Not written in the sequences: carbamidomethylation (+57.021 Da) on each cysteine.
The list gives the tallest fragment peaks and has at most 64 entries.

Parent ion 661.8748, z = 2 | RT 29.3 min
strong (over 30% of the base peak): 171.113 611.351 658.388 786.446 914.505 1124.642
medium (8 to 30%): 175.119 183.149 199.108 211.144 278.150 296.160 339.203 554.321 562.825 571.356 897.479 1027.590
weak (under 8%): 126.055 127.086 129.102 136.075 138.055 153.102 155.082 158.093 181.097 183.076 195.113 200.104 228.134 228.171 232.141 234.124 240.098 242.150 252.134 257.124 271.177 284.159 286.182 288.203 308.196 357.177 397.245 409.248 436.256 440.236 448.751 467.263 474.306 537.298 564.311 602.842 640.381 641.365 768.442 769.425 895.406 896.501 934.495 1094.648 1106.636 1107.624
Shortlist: {"TPPLQQSPSVIR": "99%"}
Mods: none
Formula: C58H99N17O18
Precursor error: -0.3 ppm
Explained intensity: 90%
Bond coverage: 10 of 11
Precursor neutral mass: 1321.735 Da
Residues whose order the peaks leave open: S9-V10
Labelled peaks:
158.093  y1-NH3
171.113  a2
175.119  y1
181.097  b2-H2O
183.149  int. PL-CO
195.113  int. PP
199.108  b2
211.144  int. PL
242.150  int. LQ
257.124  int. QQ
271.177  y2-NH3
278.150  b3-H2O
284.159  int. PSV
288.203  y2
296.160  b3
308.196  int. PPL
339.203  int. PLQ
397.245  int. PSVI
409.248  b4
436.256  int. PPLQ
448.751  y8-H2O²⁺
467.263  int. PLQQ
474.306  y4
537.298  b5
562.825  y10²⁺
564.311  int. PPLQQ
571.356  y5
602.842  y11-NH3²⁺
611.351  y11²⁺
640.381  y6-H2O
641.365  y6-NH3
658.388  y6
768.442  y7-H2O
769.425  y7-NH3
786.446  y7
896.501  y8-H2O
897.479  y8-NH3
914.505  y8
1027.590  y9
1106.636  y10-H2O
1107.624  y10-NH3
1124.642  y10

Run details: Conditions of this sample: run type: standard. Tandem mass spectra were obtained by HCD. No biological sample was used; the peptides were synthesised.